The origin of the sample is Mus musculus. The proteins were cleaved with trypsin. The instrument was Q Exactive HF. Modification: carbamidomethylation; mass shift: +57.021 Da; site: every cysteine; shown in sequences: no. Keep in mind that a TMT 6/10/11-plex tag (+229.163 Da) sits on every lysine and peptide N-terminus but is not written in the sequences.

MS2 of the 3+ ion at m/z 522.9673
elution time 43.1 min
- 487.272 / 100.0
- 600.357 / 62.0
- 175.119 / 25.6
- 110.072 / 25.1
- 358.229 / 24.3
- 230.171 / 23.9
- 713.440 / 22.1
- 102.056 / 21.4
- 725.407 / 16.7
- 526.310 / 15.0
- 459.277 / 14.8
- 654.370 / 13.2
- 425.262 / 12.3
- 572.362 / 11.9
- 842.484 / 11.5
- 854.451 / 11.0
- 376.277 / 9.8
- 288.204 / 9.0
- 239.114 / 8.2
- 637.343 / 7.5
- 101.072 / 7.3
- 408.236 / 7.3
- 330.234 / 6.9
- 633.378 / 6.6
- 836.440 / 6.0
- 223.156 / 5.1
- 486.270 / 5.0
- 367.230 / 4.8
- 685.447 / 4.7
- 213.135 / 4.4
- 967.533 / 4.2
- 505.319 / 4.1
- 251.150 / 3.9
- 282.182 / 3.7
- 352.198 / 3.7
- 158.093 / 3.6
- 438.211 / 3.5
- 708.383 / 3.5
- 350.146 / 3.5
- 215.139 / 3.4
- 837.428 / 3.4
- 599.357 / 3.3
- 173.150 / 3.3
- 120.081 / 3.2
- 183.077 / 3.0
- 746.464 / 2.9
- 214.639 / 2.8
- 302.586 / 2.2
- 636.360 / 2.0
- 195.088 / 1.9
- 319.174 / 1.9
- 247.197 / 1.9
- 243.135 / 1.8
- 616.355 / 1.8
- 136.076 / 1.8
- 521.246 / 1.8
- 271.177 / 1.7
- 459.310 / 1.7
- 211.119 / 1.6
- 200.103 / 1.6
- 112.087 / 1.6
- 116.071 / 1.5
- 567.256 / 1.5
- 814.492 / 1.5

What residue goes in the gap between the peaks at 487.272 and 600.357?
For a gap of 113.085, the match is leucine or isoleucine (L/I), with residue mass 113.084.

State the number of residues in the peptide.
11 amino acid residues.

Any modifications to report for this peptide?
No.

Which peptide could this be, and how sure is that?
QELLEAQTHIR
Match confidence: high, 99%

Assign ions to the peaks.
- y1 +R, 175.119
- y2 +I, 288.204
- y3 +H, 425.262
- y3++, 213.135
- y4 +T, 526.310
- y5 +Q, 654.370
- y6 +A, 725.407
- y7 +E, 854.451
- y8 +L, 967.533
- b1 +Q, 358.229
- b2 +E, 487.272
- b3 +L, 600.357
- b4 +L, 713.440
- b5 +E, 842.484
- y1-NH3, 158.093
- y2-NH3, 271.177
- y3-NH3, 408.236
- y5-H2O, 636.360
- y5-NH3, 637.343
- y5-NH3++, 319.174
- y6-NH3, 708.383
- y7-H2O, 836.440
- y7-NH3, 837.428
- a1, 330.234
- a2, 459.277
- a3, 572.362
- a4, 685.447
- a5, 814.492
- internal AQ, 200.103
- internal TH-CO, 211.119
- internal EL-CO, 215.139
- internal HI-CO, 223.156
- internal TH, 239.114
- internal EL, 243.135
- internal HI, 251.150
- internal THI, 352.198
- internal AQTH, 438.211
- imm Q, 101.072
- imm E, 102.056
- imm H, 110.072
- imm R-NH3, 112.087
- intact tag, 230.171

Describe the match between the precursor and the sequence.
Calculated m/z 522.9649 implies an error of +4.6 ppm.

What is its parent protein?
Dehydrogenase/reductase SDR family member 11 (Dhrs11, Q3U0B3), residues 182 to 192.

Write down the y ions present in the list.
y1, y2, y3, y4, y5, y6, y7 and y8.